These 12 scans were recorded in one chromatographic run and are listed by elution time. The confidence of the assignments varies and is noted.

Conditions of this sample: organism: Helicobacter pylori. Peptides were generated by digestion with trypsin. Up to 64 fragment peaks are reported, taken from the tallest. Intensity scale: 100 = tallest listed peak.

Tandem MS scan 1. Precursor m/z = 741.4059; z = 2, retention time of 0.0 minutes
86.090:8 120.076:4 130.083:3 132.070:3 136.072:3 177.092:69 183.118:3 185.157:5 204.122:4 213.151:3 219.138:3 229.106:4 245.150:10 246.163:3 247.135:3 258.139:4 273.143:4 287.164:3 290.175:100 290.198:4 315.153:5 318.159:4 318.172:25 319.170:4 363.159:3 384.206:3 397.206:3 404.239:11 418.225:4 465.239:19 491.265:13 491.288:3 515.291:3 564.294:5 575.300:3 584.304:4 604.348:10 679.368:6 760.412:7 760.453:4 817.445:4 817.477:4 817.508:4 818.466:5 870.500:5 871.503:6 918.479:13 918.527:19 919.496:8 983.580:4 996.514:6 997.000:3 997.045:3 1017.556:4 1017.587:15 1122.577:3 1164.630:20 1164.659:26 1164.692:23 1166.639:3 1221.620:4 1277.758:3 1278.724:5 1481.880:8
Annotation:
404.239  y4
491.288  y5
604.348  y6
760.453  y8
817.477  y9
918.527  y10
1017.587  y11
1164.659  y12
1277.758  y13
318.172  b2
465.239  b3
1278.724  b12
130.083  y1-17
290.198  a2
258.139  int. VTG
319.170  b2 isotope
Peptide call: (+57.02)-FIFVTGGVLSSLGK
Match confidence: high, 85%
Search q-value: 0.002 | Observed mass: 1480.797 Da

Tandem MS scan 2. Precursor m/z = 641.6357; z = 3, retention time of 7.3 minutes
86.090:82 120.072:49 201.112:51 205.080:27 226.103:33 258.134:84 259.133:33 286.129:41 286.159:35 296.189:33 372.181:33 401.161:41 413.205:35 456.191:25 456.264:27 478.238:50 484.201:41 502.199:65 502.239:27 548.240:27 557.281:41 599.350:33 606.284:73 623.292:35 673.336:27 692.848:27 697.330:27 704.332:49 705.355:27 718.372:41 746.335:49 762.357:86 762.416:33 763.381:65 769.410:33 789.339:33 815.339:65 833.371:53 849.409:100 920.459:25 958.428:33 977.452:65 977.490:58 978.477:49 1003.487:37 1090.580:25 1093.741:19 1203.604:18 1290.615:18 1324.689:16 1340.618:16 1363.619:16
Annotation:
478.238  y4
606.284  y5
705.355  y6
762.416  y7
849.409  y8
920.459  y9
977.490  y10
1090.580  y11
286.129  b2
401.161  b3
502.199  b4
746.335  b6
833.371  b7
1003.487  b9
259.133  y2-17
484.201  b4-18
815.339  b7-18
258.134  a2
372.181  int. SGVQ
978.477  y10 isotope
Peptide call: (+57.02)-DIDTMLSLGASGVQMATR
Match confidence: low, 50%
Close rivals: D(+57.02)IDTMLSLGASGVQMATR, very low, 15%
The site of the modification is ambiguous.
Observed mass: 1921.885 Da

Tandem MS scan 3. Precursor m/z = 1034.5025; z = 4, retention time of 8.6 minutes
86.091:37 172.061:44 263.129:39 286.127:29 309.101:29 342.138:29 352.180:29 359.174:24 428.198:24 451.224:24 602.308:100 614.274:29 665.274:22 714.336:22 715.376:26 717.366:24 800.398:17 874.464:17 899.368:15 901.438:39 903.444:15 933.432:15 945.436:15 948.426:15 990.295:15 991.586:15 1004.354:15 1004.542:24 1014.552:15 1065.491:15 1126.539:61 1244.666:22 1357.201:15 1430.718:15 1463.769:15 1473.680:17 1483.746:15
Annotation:
717.366  y6
359.174  y6^2
715.376  b7
901.438  b9
451.224  b9^2
1430.718  b14
86.091  immonium L/I
Peptide call: GESLATRVSN(+0.98)GMILNAIAKEC(+57.02)EGFLGGSADLAPSNNTQLK
Match confidence: very low, 35%
Close rivals: GESLATRVSNGMILNAIAKEC(+57.02)EGFLGGSADLAPSNNTQLK picked at isotope +1, very low, 15%; GESLATRVSNGMILN(+0.98)AIAKEC(+57.02)EGFLGGSADLAPSNNTQLK, very low, 5%
A deamidated peptide is hard to tell from a heavier isotope of the unmodified one.
Observed mass: 4133.981 Da

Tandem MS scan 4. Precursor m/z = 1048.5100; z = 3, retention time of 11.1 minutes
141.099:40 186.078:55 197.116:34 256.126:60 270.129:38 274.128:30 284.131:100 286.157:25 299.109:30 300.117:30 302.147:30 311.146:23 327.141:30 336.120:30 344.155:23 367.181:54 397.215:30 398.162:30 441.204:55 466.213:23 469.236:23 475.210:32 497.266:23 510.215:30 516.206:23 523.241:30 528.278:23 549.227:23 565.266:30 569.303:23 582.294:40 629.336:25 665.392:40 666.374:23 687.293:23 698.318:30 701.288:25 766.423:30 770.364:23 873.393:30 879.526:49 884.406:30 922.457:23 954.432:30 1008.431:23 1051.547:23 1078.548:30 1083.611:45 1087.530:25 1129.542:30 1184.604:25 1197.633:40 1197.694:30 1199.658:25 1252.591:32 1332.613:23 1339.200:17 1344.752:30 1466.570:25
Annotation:
367.181  y3
665.392  y5
766.423  y6
879.526  y7
1083.611  y9
1197.633  y10
1344.752  y11
922.457  y16^2
1051.547  y19^2
469.236  b4
582.294  b5
1332.613  b25^2
1078.548  y20-17^2
565.266  b5-17
954.432  b9-17
397.215  int. PWL
Peptide call: ANPWLGNFAAGNSSQVNAFNGFITK(+57.02)IGYK
Match confidence: very low, 35%
Observed mass: 3142.508 Da

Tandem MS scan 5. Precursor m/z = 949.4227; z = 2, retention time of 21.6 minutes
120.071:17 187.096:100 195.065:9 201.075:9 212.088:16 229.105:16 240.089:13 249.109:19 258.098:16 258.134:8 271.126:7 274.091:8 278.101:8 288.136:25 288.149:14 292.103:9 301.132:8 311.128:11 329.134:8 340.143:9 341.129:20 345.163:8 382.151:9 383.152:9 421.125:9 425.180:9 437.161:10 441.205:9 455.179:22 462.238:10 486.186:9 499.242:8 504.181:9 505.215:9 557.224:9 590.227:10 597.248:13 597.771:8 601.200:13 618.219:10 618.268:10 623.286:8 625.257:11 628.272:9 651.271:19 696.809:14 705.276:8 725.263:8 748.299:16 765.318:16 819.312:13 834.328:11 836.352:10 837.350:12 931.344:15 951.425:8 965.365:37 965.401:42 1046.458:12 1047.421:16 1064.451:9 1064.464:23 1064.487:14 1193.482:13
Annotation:
288.149  y3
455.179  b4
618.268  b5
765.318  b6
836.352  b7
965.401  b8
1064.464  b9
1193.482  b10
437.161  b4-18
601.200  b5-17
748.299  b6-17
819.312  b7-17
1046.458  b9-18
1047.421  b9-17
425.180  int. NYF
651.271  int. PENYF
Peptide call: NPENYFAEVEQAAFTPA
Match confidence: very high, 99%
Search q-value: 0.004 | Observed mass: 1896.831 Da | Specificity: one end was not made by the enzyme

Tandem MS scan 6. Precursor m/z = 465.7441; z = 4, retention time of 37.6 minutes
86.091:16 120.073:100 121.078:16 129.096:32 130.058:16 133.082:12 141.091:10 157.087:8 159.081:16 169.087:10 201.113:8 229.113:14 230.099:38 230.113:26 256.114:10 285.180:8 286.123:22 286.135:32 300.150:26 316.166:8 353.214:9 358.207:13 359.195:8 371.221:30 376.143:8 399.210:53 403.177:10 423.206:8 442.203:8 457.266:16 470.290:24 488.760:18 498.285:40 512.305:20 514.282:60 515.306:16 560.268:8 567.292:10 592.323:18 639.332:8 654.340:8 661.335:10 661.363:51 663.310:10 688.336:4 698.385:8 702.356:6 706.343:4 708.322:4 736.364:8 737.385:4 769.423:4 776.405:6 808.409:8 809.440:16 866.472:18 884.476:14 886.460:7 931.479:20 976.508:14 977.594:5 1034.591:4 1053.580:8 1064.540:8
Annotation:
230.113  y2
358.207  y3
457.266  y4
514.282  y5
661.363  y6
808.409  y7
976.508  y9
488.760  y9^2
286.135  b3
399.210  b4
498.285  b5
884.476  b8
866.472  b8-18
1034.591  b10-18
371.221  a4
470.290  a5
300.150  int. ADL
316.166  int. PAF
442.203  int. WSPA
Peptide call: VADLVLWSPAFFGVKPN
Match confidence: very high, 99%
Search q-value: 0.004 | Observed mass: 1858.947 Da | Specificity: one end was not made by the enzyme

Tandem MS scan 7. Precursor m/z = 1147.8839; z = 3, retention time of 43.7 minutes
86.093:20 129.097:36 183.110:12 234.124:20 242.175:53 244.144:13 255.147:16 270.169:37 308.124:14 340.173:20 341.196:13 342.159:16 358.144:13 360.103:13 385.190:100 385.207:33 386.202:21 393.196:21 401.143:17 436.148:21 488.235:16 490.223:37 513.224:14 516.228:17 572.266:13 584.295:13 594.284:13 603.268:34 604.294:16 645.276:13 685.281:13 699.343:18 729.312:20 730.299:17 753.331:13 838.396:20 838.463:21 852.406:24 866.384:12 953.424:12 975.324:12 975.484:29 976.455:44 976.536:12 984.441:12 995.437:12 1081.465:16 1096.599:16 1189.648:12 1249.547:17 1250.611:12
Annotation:
838.463  y8
975.484  y9
488.235  y9^2
385.207  b3
603.268  b5
1250.611  b11
729.312  b7-18
Peptide call: (+57.02)-VIDMSSGYLNLNFVEPSSEDIVHSFGVDVSK
Match confidence: very low, 35%
Observed mass: 3440.630 Da

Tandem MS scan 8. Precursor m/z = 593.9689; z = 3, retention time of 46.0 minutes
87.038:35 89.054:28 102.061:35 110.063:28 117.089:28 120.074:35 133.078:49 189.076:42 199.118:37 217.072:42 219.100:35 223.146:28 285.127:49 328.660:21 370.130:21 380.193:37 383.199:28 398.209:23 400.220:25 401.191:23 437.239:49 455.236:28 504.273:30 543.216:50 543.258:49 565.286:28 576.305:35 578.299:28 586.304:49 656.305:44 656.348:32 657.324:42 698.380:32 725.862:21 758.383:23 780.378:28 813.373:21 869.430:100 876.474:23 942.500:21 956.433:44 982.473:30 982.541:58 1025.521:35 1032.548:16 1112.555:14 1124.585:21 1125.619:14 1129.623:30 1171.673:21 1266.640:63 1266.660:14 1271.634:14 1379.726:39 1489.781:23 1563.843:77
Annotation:
543.258  y4
656.348  y5
328.660  y5^2
869.430  y8
982.541  y9
1129.623  y10
565.286  y10^2
1266.660  y11
1379.726  y12
725.862  y13^2
1563.843  y14
217.072  b2
401.191  b4
1025.521  b10
1124.585  b11
398.209  y7-17^2
1112.555  y10-17
383.199  b4-18
780.378  b7-18
504.273  b10-18^2
455.236  int. HFLG
Peptide call: SELALHFLGGVLC(+57.02)HAR
Match confidence: very high, 99%
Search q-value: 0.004 | Observed mass: 1778.885 Da | Specificity: one end was not made by the enzyme

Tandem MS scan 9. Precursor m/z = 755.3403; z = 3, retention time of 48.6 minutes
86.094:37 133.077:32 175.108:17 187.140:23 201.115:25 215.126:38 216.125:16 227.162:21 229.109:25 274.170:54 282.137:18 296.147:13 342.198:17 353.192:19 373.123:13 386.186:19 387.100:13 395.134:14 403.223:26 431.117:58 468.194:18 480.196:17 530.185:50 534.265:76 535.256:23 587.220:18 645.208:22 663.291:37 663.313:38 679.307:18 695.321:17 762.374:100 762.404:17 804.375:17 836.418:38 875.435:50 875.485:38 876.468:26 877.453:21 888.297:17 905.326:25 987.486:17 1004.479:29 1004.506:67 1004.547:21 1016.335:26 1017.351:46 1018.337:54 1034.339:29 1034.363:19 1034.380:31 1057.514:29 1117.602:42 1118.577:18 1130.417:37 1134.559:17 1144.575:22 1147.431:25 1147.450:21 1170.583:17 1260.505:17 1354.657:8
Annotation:
403.223  y3
534.265  y4
663.313  y5
762.374  y6
875.485  y7
1004.506  y8
1117.602  y9
905.326  b7
1034.380  b8
1147.450  b9
1260.505  b10
386.186  y3-17
987.486  y8-17
431.117  b3-17
530.185  b4-17
645.208  b5-17
888.297  b7-17
1016.335  b8-18
1017.351  b8-17
1130.417  b9-17
342.198  int. ELV
86.094  immonium L/I
1018.337  b8-17 isotope
Peptide call: QD(+57.02)M(+15.99)VDDQELLELVEMEVR
Match confidence: low, 50%
Close rivals: QDM(+15.99)VD(+57.02)DQELLELVEMEVR, very low, 10%; QDM(+15.99)VDD(+57.02)QELLELVEMEVR, very low, 10%
The site of the modification is ambiguous.
Observed mass: 2262.999 Da

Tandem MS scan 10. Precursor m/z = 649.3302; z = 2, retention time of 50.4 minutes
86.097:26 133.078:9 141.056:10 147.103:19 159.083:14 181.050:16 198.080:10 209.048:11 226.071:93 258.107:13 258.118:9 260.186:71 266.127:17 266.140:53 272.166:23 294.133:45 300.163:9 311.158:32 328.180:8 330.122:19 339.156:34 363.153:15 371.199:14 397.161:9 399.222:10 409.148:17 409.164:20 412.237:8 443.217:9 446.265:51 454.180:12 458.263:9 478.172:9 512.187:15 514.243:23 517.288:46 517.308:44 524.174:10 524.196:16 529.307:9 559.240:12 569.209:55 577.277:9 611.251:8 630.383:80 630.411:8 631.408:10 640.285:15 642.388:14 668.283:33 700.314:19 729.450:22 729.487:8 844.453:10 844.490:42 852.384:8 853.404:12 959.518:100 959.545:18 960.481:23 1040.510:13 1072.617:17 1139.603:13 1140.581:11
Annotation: nothing assigned
Peptide call: unknown
Observed mass: 1296.646 Da

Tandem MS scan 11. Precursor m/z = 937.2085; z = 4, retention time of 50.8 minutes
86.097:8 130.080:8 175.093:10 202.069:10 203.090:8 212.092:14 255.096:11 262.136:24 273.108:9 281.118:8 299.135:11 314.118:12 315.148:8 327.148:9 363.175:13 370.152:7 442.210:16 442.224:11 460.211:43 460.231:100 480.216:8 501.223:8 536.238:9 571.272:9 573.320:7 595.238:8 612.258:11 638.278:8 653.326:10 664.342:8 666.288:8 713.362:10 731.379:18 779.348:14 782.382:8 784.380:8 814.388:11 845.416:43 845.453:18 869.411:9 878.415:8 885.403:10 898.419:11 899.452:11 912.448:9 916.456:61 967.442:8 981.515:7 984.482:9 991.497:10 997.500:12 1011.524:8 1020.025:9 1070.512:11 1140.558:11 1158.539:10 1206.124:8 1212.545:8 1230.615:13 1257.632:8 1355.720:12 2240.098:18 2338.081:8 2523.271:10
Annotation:
262.136  y2
363.175  y3
460.231  y4
573.320  y5
501.223  b5
814.388  b8
885.403  b9
984.482  b10
1158.539  b12
442.224  y4-18
664.342  y13-17^2
1070.512  y20-18^2
967.442  b10-17
1140.558  b12-18
1212.545  b13-17
281.118  int. PNS-18
299.135  int. PNS
86.097  immonium L/I
Peptide call: TTPNSANQAVSSALSSAVGMWQVIASNLANNSLPTDK picked at isotope +1
Match confidence: low, 55%
Close rivals: TTPNSANQAVSSALSSAVGMWQVIASNLAN(+0.98)NSLPTDK, very low, 10%; TTPNSANQAVSSALSSAVGMWQVIASNLANN(+0.98)SLPTDK, very low, 10%; TTPNSANQAVSSALSSAVGMWQVIASN(+0.98)LANNSLPTDK, very low, 5%
A deamidated peptide is hard to tell from a heavier isotope of the unmodified one.
Observed mass: 3744.805 Da (M+1 peak)

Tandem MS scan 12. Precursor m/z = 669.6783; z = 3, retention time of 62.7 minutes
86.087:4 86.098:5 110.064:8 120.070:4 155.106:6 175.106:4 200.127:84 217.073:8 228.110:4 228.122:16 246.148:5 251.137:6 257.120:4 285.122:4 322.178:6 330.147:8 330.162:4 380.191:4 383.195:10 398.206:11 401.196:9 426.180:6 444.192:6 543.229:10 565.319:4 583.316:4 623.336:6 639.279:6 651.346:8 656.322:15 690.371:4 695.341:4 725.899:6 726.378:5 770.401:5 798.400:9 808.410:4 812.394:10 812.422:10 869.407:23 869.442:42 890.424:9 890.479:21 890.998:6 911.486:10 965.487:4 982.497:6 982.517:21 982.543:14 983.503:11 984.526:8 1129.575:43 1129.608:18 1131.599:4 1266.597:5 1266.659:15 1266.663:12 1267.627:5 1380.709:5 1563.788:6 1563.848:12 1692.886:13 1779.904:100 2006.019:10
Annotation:
246.148  y2
543.229  y4
656.322  y5
812.422  y7
869.442  y8
982.517  y9
1129.608  y10
565.319  y10^2
1266.659  y11
690.371  y12^2
725.899  y13^2
1563.848  y14
1692.886  y15
1779.904  y16
890.479  y16^2
444.192  b4
639.279  y5-17
398.206  y7-17^2
965.487  y9-17
330.162  int. LSE
401.196  int. SELA
86.098  immonium L/I
983.503  y9 isotope
Peptide call: (+57.02)-GLSELALHFLGGVLC(+57.02)HAR
Match confidence: moderate, 65%
Observed mass: 2006.013 Da